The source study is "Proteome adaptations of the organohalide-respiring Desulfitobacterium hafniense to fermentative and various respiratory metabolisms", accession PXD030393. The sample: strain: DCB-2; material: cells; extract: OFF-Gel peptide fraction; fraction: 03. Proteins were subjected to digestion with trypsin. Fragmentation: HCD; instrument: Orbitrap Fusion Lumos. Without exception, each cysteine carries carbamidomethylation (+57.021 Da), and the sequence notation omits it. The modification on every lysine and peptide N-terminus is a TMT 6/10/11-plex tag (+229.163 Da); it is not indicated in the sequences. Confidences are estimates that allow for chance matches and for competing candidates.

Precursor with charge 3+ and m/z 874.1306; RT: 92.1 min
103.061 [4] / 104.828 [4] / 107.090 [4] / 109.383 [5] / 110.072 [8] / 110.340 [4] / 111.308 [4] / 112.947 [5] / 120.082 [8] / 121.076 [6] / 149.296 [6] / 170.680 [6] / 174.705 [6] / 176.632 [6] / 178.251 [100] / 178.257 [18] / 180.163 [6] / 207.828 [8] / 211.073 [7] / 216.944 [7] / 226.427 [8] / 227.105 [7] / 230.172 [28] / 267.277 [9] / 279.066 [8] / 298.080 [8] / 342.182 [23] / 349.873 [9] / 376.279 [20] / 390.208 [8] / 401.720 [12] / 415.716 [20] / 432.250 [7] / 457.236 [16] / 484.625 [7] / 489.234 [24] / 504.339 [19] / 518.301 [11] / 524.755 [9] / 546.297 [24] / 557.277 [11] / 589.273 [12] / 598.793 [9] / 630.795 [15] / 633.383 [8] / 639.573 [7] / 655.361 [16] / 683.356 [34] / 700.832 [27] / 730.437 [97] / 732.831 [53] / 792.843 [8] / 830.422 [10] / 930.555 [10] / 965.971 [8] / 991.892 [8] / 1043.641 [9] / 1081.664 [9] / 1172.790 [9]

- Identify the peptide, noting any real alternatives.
  CGVHFM[Oxidation]AETADILTVPEQK (99%)

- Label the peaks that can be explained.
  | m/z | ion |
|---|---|
| 110.07 | imm(H) |
| 120.08 | imm(F) |
| 227.11 | int PE |
| 230.17 | tag ion |
| 342.18 | b4^2 |
| 376.28 | y1 |
| 390.21 | b1 |
| 415.72 | b5^2 |
| 489.23 | b6^2 |
| 504.34 | y2 |
| 518.30 | a3 |
| 524.76 | b7^2 |
| 546.30 | b3 |
| 589.27 | b8^2 |
| 630.80 | b9-H2O^2 |
| 633.38 | y3 |
| 655.36 | a4 |
| 683.36 | b4 |
| 730.44 | y4 |
| 732.83 | b11^2 |
| 830.42 | b5 |
| 930.56 | y6 |
| 1043.64 | y7 |

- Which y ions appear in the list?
  y1, y2, y3, y4, y6 and y7.